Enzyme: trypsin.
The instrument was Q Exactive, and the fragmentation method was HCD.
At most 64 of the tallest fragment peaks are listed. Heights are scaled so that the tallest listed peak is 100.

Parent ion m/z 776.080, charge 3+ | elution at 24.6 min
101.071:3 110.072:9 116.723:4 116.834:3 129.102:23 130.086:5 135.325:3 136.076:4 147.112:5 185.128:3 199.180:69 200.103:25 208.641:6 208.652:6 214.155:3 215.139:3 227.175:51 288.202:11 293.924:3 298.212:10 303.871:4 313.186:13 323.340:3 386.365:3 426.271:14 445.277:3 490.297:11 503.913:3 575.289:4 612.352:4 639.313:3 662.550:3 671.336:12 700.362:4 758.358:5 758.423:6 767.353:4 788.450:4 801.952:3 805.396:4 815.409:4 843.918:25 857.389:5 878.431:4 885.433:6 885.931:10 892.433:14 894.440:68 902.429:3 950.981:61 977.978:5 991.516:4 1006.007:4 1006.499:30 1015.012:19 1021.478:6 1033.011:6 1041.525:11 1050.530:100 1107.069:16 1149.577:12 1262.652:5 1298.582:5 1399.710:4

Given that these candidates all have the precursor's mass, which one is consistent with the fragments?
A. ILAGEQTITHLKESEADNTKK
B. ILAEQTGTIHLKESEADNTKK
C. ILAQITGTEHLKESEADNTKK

C
Totals of matched b and y ions: 15 for A, 15 for B and 20 for C.

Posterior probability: 0.99
Annotation:
147.112 y1
490.297 y4
805.396 y7
892.433 y8
1021.478 y9
1149.577 y10
575.289 y10²⁺
1262.652 y11
1399.710 y12
700.362 y12²⁺
815.409 y14²⁺
843.918 y15²⁺
894.440 y16²⁺
950.981 y17²⁺
1015.012 y18²⁺
1050.530 y19²⁺
1107.069 y20²⁺
227.175 b2
298.212 b3
426.271 b4
129.102 y1-H2O
130.086 y1-NH3
885.433 y16-H2O²⁺
885.931 y16-NH3²⁺
1006.007 y18-H2O²⁺
1006.499 y18-NH3²⁺
1041.525 y19-H2O²⁺
199.180 a2
185.128 int. LA
200.103 int. AQ
215.139 int. IT
313.186 int. LAQ
101.071 imm Q
110.072 imm H